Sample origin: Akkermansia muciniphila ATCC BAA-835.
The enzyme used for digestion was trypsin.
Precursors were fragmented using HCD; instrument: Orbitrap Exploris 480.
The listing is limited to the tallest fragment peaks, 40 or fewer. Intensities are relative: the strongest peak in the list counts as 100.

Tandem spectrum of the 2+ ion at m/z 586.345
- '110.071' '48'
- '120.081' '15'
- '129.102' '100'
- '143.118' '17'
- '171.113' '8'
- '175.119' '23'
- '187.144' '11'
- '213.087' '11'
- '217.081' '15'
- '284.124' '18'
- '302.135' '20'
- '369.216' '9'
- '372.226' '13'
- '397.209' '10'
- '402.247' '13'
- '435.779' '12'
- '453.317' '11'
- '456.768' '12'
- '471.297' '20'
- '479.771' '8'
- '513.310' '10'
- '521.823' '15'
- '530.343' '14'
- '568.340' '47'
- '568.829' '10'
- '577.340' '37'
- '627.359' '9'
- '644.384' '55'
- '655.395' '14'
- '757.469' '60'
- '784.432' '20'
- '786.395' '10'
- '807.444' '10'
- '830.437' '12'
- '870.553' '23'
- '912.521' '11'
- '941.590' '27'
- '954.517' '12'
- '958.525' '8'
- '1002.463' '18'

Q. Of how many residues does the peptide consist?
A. The peptide has 10 residues.

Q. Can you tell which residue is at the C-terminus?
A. Arginine, symbol R.

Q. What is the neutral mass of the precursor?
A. It comes to 1170.675 Da, via (m/z − 1.00728) × 2.

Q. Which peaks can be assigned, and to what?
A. y1 (175.12); y3 (402.25); y4 (530.34); y5 (644.38); y6 (757.47); y7 (870.55); y7++ (435.78); y8 (941.59); y8++ (471.30); y9++ (521.82); b3 (302.14); y4-NH3 (513.31); y5-NH3 (627.36); b2-H2O (213.09); b3-H2O (284.12); b4-H2O (397.21); prec-H2O++ (577.34)

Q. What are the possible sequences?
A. ETALLNKLNR - confident

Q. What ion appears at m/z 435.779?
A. It is y7++ at m/z 435.779: the last 7 residues (LLNKLNR), charge 2+.

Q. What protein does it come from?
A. Bifunctional chorismate mutase/prephenate dehydratase (Amuc_0009, B2UL67), residues 76 to 85.

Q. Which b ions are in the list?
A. b3.